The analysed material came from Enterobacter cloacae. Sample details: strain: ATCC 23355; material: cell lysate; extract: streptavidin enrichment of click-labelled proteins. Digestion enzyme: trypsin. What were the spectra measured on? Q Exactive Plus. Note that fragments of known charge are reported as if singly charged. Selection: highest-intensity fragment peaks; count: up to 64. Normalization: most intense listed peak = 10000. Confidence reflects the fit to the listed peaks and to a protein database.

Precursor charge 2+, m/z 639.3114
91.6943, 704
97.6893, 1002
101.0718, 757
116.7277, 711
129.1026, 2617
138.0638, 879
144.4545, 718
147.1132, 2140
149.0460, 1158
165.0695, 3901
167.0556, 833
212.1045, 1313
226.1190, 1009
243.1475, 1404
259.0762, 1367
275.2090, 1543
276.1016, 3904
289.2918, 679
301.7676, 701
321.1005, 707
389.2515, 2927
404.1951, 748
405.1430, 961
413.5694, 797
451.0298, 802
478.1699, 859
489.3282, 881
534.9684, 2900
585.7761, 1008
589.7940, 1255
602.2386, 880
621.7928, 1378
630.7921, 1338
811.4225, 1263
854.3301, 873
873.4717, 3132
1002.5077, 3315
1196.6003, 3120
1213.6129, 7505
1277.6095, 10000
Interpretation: M(ox)QENQEINKK
P(correct): 99%
PTMs: oxidation on M1 | Molecular formula: C51H88N16O20S | Calculated monoisotopic mass: 1276.6082 Da | Share of listed intensity explained: 48% | Bonds covered: 5 of 9 | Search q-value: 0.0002 | Protein match: tRNA-cytidine(32) 2-sulfurtransferase (ttcA, A0A7H8UH32) | Protein positions: 1-10 | Species: Enterobacter cloacae | Residues the ladder does not order: M1-Q2, N4-I7
Identified fragments:
91.6943, 704 (unknown)
97.6893, 1002 (unknown)
101.0718, 757 (imm Q)
116.7277, 711 (unknown)
129.1026, 2617 (y1-H2O)
138.0638, 879 (unknown)
144.4545, 718 (unknown)
147.1132, 2140 (y1)
149.0460, 1158 (unknown)
165.0695, 3901 (unknown)
167.0556, 833 (unknown)
212.1045, 1313 (b2-CH4SO)
226.1190, 1009 (unknown)
243.1475, 1404 (unknown)
259.0762, 1367 (b2-NH3)
275.2090, 1543 (y2)
276.1016, 3904 (b2)
289.2918, 679 (unknown)
301.7676, 701 (unknown)
321.1005, 707 (unknown)
389.2515, 2927 (y3)
404.1951, 748 (unknown)
405.1430, 961 (b3)
413.5694, 797 (unknown)
451.0298, 802 (unknown)
478.1699, 859 (unknown)
489.3282, 881 (unknown)
534.9684, 2900 (unknown)
585.7761, 1008 (unknown)
589.7940, 1255 (unknown)
602.2386, 880 (unknown)
621.7928, 1378 (unknown)
630.7921, 1338 (prec-NH3++)
811.4225, 1263 (unknown)
854.3301, 873 (unknown)
873.4717, 3132 (y7)
1002.5077, 3315 (y8)
1196.6003, 3120 (unknown)
1213.6129, 7505 (unknown)
1277.6095, 10000 (prec)